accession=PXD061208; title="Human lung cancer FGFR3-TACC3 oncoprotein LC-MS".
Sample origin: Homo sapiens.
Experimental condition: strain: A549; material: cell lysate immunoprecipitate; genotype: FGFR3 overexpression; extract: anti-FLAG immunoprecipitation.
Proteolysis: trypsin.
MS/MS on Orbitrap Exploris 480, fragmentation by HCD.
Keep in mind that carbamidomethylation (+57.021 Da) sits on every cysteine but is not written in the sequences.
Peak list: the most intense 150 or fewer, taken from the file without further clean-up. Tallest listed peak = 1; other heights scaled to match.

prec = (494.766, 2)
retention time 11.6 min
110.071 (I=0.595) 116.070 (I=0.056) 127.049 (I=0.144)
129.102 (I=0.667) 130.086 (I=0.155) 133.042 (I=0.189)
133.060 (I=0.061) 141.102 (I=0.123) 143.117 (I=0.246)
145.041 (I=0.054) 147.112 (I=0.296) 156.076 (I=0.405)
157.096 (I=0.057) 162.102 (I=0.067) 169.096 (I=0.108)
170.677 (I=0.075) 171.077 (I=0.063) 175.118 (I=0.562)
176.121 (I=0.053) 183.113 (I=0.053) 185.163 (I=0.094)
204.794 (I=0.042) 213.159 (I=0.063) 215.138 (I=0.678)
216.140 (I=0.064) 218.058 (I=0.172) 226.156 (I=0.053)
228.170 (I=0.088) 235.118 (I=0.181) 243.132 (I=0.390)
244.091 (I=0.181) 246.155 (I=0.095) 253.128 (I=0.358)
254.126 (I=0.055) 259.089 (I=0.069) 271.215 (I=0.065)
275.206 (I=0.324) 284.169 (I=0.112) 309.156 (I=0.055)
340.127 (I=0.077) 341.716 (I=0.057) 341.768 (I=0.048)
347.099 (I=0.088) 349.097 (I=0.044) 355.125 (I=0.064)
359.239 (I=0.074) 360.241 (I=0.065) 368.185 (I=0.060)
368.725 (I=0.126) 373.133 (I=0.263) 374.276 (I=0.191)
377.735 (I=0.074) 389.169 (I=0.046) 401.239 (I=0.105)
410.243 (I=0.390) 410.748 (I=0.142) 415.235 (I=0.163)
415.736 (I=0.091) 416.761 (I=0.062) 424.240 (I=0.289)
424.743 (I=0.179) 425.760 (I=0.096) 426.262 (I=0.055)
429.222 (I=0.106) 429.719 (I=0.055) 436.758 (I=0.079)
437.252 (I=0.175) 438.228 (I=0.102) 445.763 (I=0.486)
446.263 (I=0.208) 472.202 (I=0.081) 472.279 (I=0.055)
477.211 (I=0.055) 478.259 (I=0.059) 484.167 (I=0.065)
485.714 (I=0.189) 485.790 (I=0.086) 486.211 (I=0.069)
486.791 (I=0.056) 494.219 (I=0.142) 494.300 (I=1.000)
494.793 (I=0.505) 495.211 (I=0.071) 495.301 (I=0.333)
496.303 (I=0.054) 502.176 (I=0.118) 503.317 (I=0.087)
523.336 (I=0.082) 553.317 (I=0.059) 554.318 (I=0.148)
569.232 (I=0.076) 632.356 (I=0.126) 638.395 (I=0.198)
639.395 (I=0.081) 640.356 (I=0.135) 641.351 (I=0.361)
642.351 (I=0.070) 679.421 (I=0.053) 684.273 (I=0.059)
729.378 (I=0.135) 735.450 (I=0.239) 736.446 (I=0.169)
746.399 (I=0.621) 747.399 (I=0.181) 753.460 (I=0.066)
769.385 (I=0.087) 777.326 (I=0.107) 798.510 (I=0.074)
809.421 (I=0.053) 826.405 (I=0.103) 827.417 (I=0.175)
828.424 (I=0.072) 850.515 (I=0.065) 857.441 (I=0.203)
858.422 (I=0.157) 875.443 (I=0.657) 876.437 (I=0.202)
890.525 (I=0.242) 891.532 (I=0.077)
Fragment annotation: 147.112 y1, 275.206 y2, 374.276 y3, 503.317 y4, 632.356 y5, 746.399 y6, 875.443 y7, 438.228 y7++, 243.132 b2, 129.102 y1-H2O, 130.086 y1-NH3, 729.378 y6-NH3, 857.441 y7-H2O, 858.422 y7-NH3, 429.222 y7-H2O++, 215.138 a2, 355.125 internal ENE-H2O, 373.133 internal ENE, 472.202 internal NEEV, 502.176 internal ENEE, 216.140 a2 13C, 747.399 y6 13C
Sequences that fit:
1. IENEEVKK, 0.99
PTMs: none
Share of listed intensity explained: 29%
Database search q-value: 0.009
Order taken from the database: none